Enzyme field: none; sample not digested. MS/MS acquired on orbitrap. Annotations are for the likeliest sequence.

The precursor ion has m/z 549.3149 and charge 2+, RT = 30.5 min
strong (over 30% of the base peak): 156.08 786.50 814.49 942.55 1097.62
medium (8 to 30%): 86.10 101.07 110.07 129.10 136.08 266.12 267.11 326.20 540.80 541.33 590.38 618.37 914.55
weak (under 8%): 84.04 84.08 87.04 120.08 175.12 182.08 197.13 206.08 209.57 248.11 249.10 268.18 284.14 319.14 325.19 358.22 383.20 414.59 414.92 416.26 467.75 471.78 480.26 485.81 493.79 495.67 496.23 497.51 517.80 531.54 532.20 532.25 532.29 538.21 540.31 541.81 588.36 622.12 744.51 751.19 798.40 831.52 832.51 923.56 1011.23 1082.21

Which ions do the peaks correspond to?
{"immonium Q-NH3": 84.04, "immonium K-NH3": 84.08, "immonium Q": 101.07, "immonium H": 110.07, "immonium F": 120.08, "y1": 156.08, "VP internal": 197.13, "y2-H2O": 266.12, "y2-NH3": 267.11, "b2-NH3": 268.18, "y2": 284.14, "PVQ internal": 325.19, "b6^2+": 358.22, "y3": 383.20, "b8^2+": 471.78, "y4": 480.26, "precursor-H2O^2+": 540.31, "precursor-NH3^2+": 540.80, "a5": 590.38, "b5": 618.37, "a7": 786.50, "b7": 814.49, "a8": 914.55, "b8": 942.55, "precursor": 1097.62}

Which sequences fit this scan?
KRFSVPVQH, 0.99

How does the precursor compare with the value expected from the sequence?
Against the calculated m/z of 549.3144, the error is +1.0 ppm.